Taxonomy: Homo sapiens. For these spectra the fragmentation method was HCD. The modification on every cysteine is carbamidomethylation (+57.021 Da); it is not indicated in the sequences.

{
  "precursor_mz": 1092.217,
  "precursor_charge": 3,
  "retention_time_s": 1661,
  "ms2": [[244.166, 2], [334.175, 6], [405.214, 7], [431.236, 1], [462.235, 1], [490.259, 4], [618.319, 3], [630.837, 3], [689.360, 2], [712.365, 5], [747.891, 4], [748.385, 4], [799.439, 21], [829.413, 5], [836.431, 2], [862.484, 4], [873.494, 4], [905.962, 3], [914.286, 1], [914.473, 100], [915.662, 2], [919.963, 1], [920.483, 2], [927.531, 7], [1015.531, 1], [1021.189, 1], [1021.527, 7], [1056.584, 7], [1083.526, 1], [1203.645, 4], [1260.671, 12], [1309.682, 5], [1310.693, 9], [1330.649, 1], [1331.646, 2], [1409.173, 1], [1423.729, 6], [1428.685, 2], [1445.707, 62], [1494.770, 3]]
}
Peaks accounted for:
m/z 431.24: y3+ +QQR
m/z 799.44: y7+
m/z 927.53: y8+ +K
m/z 1056.58: y9+ +E
m/z 1203.65: y10+ +F
m/z 1260.67: y11+ +G
m/z 630.84: y11++
m/z 1423.73: y12+ +Y
m/z 712.37: y12++
m/z 1494.77: y13+ +A
m/z 747.89: y13++
m/z 829.41: y14++ +Y
m/z 914.47: y16++ +GI
m/z 1330.65: b23++
m/z 905.96: y16-NH3++
m/z 334.18: int. GIY
m/z 405.21: int. FEK
m/z 462.24: int. GFEK
Possible sequences: {"FDTMGLREDLLRGIYAYGFEKPSAIQQR": "90%"}
PTMs: none; Formula: C147H228N40O43S; Matched intensity: 62%; Protein's organism: Homo sapiens; Order not fixed by the main ion series: F1-R12, G13-I14, P22-S23, A24-I25, Q26-R28